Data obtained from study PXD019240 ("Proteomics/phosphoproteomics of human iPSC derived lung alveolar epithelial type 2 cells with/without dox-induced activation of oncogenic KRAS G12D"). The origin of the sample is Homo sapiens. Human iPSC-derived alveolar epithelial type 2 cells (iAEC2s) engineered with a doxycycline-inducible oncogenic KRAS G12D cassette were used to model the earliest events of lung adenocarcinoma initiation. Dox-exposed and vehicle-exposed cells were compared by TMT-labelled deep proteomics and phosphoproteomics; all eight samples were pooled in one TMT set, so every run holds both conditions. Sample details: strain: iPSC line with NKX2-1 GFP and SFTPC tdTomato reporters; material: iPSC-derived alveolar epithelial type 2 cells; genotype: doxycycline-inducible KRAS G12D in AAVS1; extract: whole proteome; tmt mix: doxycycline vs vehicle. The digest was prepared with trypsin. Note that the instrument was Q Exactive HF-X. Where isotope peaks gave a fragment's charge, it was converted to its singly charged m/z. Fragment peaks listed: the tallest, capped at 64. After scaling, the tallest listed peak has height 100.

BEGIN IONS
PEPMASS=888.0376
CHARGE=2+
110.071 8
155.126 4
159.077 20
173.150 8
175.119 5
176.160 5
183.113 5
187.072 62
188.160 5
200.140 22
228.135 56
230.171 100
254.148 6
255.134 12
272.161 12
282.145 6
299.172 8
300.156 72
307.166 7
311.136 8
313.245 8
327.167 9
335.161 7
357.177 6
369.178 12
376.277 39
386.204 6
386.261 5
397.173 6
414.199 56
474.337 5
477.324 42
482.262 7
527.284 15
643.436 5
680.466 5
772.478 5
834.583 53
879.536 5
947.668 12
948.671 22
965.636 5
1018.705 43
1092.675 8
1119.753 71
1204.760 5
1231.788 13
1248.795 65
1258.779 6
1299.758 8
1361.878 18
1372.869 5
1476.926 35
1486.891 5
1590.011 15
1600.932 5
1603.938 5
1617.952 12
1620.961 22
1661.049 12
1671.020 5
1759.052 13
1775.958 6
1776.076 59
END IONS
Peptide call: DALNIETAIK[TMT6plex]TK[TMT6plex]
Confidence in the match: very strong
Elemental formula: C73[13C]8H141N17[15N]2O24 | Share of listed intensity explained: 66% | Backbone bonds with an ion: 10 of 11 | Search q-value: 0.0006 | Stretches of unproven order: D1-A2
Explained peaks: 376.277: y1 +K[TMT6plex]; 477.324: y2 +T; 834.583: y3 +K[TMT6plex]; 947.668: y4 +I; 1018.705: y5 +A; 1119.753: y6 +T; 1248.795: y7 +E; 1361.878: y8 +I; 187.072: b2 +DA; 300.156: b3 +L; 414.199: b4 +N; 527.284: b5 +I; 282.145: b3-H2O; 397.173: b4-NH3; 159.077: a2; 272.161: a3; 386.204: a4; 200.140: int. LN-CO; 228.135: int. LN; 299.172: int. ALN; 357.177: int. NIE; 643.436: int. TAIK[TMT6plex]; 230.171: intact tag